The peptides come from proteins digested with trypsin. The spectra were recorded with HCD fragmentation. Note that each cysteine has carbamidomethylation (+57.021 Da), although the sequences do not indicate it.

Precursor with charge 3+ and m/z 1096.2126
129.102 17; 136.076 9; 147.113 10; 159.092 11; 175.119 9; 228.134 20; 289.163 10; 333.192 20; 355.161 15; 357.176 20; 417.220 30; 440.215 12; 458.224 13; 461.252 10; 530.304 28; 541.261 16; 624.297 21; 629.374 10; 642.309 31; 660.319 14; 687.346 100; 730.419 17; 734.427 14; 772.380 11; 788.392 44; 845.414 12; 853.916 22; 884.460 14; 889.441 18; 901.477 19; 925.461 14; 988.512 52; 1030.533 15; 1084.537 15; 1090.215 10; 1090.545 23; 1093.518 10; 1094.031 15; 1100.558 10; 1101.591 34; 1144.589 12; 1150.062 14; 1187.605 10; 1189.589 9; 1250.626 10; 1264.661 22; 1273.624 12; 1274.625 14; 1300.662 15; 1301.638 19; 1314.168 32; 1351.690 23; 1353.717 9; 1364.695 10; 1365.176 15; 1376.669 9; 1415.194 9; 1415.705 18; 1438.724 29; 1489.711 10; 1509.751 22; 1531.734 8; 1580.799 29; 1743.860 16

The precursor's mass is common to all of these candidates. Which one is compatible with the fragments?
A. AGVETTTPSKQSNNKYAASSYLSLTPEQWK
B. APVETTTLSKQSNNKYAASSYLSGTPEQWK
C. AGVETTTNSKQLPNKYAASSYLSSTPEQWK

A, AGVETTTPSKQSNNKYAASSYLSLTPEQWK.

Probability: 99%
Peak assignments:
147.11 → y(1)
333.19 → y(2)
461.25 → y(3)
687.35 → y(5)
788.39 → y(6)
901.48 → y(7)
988.51 → y(8)
1101.59 → y(9)
1264.66 → y(10)
1351.69 → y(11)
1438.72 → y(12)
1509.75 → y(13)
1580.80 → y(14)
1743.86 → y(15)
1094.03 → y(19)++
1314.17 → y(23)++
1364.70 → y(24)++
1415.19 → y(25)++
228.13 → b(3)
357.18 → b(4)
458.22 → b(5)
660.32 → b(7)
1100.56 → b(11)
1187.61 → b(12)
1301.64 → b(13)
772.38 → b(15)++
853.92 → b(16)++
889.44 → b(17)++
1093.52 → b(21)++
1150.06 → b(22)++
1300.66 → b(25)++
129.10 → y(1)-H2O
884.46 → y(7)-NH3
440.22 → b(5)-H2O
541.26 → b(6)-H2O
642.31 → b(7)-H2O
845.41 → b(16)-NH3++
1090.22 → precursor-H2O+++
1090.55 → precursor-NH3+++
355.16 → int PEQ
136.08 → immonium Y
159.09 → immonium W
1415.71 → y(25)++ 13C